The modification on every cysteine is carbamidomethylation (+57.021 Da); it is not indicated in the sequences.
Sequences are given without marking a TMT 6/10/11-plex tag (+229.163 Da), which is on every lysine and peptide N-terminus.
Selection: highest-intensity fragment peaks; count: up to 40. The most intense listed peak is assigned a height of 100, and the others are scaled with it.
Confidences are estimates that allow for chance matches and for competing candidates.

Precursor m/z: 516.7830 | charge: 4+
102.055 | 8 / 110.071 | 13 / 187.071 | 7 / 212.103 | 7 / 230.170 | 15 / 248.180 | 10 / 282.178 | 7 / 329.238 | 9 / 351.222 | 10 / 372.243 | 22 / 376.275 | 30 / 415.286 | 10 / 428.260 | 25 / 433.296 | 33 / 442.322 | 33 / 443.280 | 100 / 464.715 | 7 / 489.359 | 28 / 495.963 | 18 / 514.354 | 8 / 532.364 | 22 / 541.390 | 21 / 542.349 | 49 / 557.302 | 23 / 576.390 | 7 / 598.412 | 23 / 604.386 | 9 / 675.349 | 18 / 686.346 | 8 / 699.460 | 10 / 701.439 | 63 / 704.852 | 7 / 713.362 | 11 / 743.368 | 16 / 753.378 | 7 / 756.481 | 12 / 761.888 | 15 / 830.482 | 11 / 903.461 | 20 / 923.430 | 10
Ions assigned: 102.055 is immonium E, 110.071 is immonium H, 212.103 is internal-PN, 230.170 is intact tag, 351.222 is y4++, 372.243 is b2+, 376.275 is y1+, 415.286 is a3+, 443.280 is b3+, 489.359 is y2+, 514.354 is a4+, 542.349 is b4+, 604.386 is y3+, 701.439 is y4+, 704.852 is y10-NH3++, 713.362 is y10++, 753.378 is y11-NH3++, 761.888 is y11++, 830.482 is y5+
Putative peptide: AAAVPNTNEHEPDLK (99%)
PTMs: only the fixed ones; Elemental formula: C84[13C]8H148N22[15N]2O29; Precursor mass error: -1.2 ppm; Intensity explained: 55%; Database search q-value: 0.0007; Protein match: Thioredoxin domain-containing protein (CTHT_0038460, G0S8L0); Taxon: Chaetomium thermophilum; Measured neutral mass: 2063.103 Da; Stretches of unproven order: A1-A2, N6-H10

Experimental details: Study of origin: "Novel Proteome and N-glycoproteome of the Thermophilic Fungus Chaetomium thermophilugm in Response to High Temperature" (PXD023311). Sampled organism(s): Thermochaetoides thermophila. Sample conditions: strain: CGMCC 3.17990; material: mycelium; medium: CCM medium; time: 3 days growth; temperature: 30, 50 and 55 °C mixed in one TMT set; fraction: 6. Protein cleavage by trypsin. The mass spectrometer used was Q Exactive Plus, with HCD as the fragmentation method.